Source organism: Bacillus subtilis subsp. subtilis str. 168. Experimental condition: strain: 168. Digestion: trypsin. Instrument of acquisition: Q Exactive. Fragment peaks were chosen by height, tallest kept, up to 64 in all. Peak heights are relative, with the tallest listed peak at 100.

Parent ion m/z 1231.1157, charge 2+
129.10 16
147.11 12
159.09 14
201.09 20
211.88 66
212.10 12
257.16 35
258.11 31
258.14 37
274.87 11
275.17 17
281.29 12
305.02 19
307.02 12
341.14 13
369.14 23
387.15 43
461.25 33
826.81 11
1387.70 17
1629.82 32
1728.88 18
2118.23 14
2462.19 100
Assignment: EGAEVTFVELAERPTIEEWQK
ID confidence: probable
Mods: none
Theoretical neutral mass: 2460.2173 Da
Backbone bonds with an ion: 6 of 20
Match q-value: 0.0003
Protein match: Isochorismatase (dhbB, P45743)
Protein positions: 276-296
Residues the ladder does not order: E1-A3, V5-T15, I16-E18
Peaks accounted for:
129.10 16 y1-H2O
147.11 12 y1
159.09 14 immonium W
201.09 20 unknown
211.88 66 unknown
212.10 12 unknown
257.16 35 y2-H2O
258.11 31 b3
258.14 37 y2-NH3
274.87 11 unknown
275.17 17 y2
281.29 12 unknown
305.02 19 unknown
307.02 12 unknown
341.14 13 unknown
369.14 23 b4-H2O
387.15 43 b4
461.25 33 y3
826.81 11 unknown
1387.70 17 unknown
1629.82 32 b15
1728.88 18 unknown
2118.23 14 unknown
2462.19 100 unknown